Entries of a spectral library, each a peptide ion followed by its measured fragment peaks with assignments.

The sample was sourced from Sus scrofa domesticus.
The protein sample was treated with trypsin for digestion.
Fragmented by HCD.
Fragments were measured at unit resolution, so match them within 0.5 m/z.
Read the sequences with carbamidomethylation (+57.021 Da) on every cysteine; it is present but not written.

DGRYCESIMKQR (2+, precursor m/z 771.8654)
129.11=14
175.14=25 = y1
286.19=5 = y2-NH3
287.19=5
303.11=9 = y2
312.11=6 = b3-NH3
329.20=9 = b3
413.12=5
431.28=6 = y3
526.73=5
562.34=6 = y4
657.20=8
675.47=5 = y5
678.00=4
685.22=6
699.21=5
705.74=6
706.52=6
708.04=5
710.72=7
713.68=6
714.62=100 = y11++
715.60=13
719.48=7
723.77=8
741.66=7
742.62=10
753.47=5
754.44=13
755.35=5
762.47=20 = y6
763.49=63
764.40=9
1051.38=5 = y8
1112.44=6 = b9
1113.39=7
1214.54=5 = y9
1215.52=7
1240.58=6 = b10
1241.57=6 = b10 iso1
Conf.: 99%

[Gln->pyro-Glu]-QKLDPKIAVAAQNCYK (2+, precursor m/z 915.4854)
129.16=22 = y1-H2O
226.13=33
240.18=11 = b2
310.15=7 = y2
335.21=8 = b3-H2O
339.17=9
341.25=11
353.26=10 = b3
355.15=14
398.35=9
410.28=9
468.21=100 = b4
469.27=9 = b4 iso1
470.25=8 = y3
509.36=8
578.15=7
584.23=9 = y4
633.43=7 = y11++
680.84=9 = b13++
681.96=37 = y12++
693.31=11 = b6
712.18=14 = y5
783.23=9 = y6
794.85=7
806.49=14 = b7
854.38=34 = y7
893.17=10
897.38=7
901.12=26
905.80=8
906.68=10 = p-H2O++
909.61=24
953.46=20 = y8
992.19=7
1024.46=41 = y9
1025.41=10 = y9 iso1
1089.00=7
1137.58=24 = y10
1362.76=55 = y12
1363.73=8 = y12 iso1
Conf.: 99%

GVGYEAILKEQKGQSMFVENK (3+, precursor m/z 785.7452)
129.17=100 = a2 or y1-H2O
136.11=22 = Imm-Y
147.13=14 = y1
157.10=29 = b2
193.09=26
213.97=16 = b3
261.12=19 = y2
314.20=13
386.36=13
478.35=20
489.24=28 = y4
498.06=13
514.30=15
534.32=16
607.61=22
622.87=15
636.23=19 = y5
674.29=13
685.31=17
712.85=18 = y12++
725.43=14
733.83=28 = y19+++
740.53=18
766.90=33 = y20+++
768.05=31
774.77=14
776.86=23 = y13++
780.13=34 = p-H2O+++
833.31=20 = y14++
854.20=36 = y7
890.14=16 = y15++
924.01=13
925.67=53 = y16++
981.09=20 = y17-H2O++
982.24=15
990.13=60 = y17++
1039.56=19 = y9
1040.55=16
1071.71=32 = y18++
1100.36=80 = y19++
Conf.: 99%

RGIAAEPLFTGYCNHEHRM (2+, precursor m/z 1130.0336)
157.18=4
212.16=4
277.06=4
325.40=3
443.19=18 = y3
506.07=3
570.25=6 = a6
581.31=4 = b6-NH3
598.27=14 = b6
599.26=4 = b6 iso1
823.51=4 = y6
899.68=8
909.01=4
953.35=4
955.34=8 = b9
973.37=4
977.61=7
1014.61=6
1016.23=5
1025.36=3
1026.13=4
1032.49=4
1034.63=6
1040.20=3
1041.96=3
1051.70=4
1055.58=6
1056.44=7 = b10
1064.64=28
1084.37=9
1100.51=5
1108.08=7
1109.05=10
1111.52=6
1112.62=16
1113.70=8
1121.59=100
1132.35=3
1143.24=3
1147.02=3
Conf.: 99%